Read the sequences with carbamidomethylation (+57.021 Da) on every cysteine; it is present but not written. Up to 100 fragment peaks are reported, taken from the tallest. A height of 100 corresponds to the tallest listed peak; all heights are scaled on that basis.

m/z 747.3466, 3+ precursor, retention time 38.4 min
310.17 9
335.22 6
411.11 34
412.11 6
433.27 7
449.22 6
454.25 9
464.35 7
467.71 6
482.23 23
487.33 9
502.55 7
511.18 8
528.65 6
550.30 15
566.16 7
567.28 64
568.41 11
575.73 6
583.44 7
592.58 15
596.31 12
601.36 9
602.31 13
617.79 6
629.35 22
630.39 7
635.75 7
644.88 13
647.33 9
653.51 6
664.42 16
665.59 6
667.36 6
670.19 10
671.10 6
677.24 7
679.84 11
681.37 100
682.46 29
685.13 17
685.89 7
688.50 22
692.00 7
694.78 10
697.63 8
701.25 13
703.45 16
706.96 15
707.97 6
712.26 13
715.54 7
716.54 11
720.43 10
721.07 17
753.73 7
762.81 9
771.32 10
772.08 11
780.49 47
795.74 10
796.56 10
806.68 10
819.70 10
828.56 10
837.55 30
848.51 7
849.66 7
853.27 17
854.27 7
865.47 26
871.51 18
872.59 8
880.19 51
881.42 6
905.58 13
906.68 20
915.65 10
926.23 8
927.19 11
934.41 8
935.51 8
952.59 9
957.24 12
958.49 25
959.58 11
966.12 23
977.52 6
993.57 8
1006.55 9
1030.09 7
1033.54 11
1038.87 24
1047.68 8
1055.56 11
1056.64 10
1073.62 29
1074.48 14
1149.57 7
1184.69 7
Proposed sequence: NPQNINPSSSQN[+0.9840]SQNFATYK
Certainty: 90%
Alternative assignments: none in contention
Modified residues: deamidation on N12 | Error: +1.7 ppm | Share of listed intensity explained: 52% | Bond coverage: 14 of 19 | Organism: Rattus norvegicus | Observed mass: 2239.018 Da
Identified fragments:
y2: 310.17
y3: 411.11
y3 13C: 412.11
b4: 454.25
y4-H2O: 464.35
y4: 482.23
b5-NH3: 550.30
b5: 567.28
b5 13C: 568.41
y10^2: 601.36
y5: 629.35
y5 13C: 630.39
y11^2: 644.88
b6: 681.37
b6 13C: 682.46
y12^2: 688.50
y14^2: 780.49
y15^2: 837.55
b8-NH3: 848.51
b8: 865.47
y7: 871.51
y7 13C: 872.59
b16^2: 880.19
b17^2: 915.65
b9-H2O: 934.41
y8: 958.49
y8 13C: 959.58
b18^2: 966.12
b19^2: 1047.68
y9: 1073.62
y9 13C: 1074.48
b11-H2O: 1149.57

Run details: The sample under study is from Rattus norvegicus. The study characterises AMPA receptor complexes containing the auxiliary subunit GSG1L in rat brain. GSG1L-containing complexes were affinity purified from solubilized brain membranes of wild-type rats with three anti-GSG1L antibodies, with GSG1L knockout brain as negative control, and co-purified proteins were quantified by LC-MS/MS. Enzyme used for proteolysis: trypsin. The mass spectrometer was LTQ Orbitrap Elite. Low-resolution MS/MS; allow 0.5 m/z on fragment masses.